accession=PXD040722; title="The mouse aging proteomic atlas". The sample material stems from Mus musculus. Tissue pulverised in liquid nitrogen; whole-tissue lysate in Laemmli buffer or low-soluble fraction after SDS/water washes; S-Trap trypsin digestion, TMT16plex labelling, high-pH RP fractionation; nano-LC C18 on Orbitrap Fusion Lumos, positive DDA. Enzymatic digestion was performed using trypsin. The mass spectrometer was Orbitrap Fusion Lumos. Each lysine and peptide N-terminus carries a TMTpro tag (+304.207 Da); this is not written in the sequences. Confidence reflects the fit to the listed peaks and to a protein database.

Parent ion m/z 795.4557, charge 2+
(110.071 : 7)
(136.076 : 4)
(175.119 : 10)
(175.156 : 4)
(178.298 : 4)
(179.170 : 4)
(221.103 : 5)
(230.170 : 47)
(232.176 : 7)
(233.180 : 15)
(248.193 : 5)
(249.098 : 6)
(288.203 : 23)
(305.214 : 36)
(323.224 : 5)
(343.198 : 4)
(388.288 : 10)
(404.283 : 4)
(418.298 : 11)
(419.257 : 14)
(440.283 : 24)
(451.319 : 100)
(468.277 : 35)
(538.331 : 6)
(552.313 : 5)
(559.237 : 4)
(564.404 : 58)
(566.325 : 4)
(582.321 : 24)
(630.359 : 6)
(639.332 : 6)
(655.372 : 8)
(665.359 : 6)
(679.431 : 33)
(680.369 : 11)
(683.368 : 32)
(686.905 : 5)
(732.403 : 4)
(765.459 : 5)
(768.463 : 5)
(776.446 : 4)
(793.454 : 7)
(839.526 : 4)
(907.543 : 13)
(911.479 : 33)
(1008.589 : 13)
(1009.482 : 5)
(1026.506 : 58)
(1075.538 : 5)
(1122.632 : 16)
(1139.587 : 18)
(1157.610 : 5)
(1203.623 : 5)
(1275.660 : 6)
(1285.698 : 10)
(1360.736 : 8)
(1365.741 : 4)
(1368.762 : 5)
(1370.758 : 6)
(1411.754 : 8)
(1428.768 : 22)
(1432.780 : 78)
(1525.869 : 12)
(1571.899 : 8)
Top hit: NYTDLDLK (0.65); alternatively NYTDDLLK (0.10); alternatively other (0.25)
These differ by one swap of neighbours.
Fragment ions for the leading candidate:
451.319,y1
1026.506,b6
564.404,y2
305.214,cleaved tag
679.431,y3
911.479,b5
683.368,b3
582.321,b2
1139.587,b7
419.257,b1
907.543,y5
1008.589,y6
655.372,a3
665.359,b3-H2O
1009.482,b6-NH3
136.076,immonium Y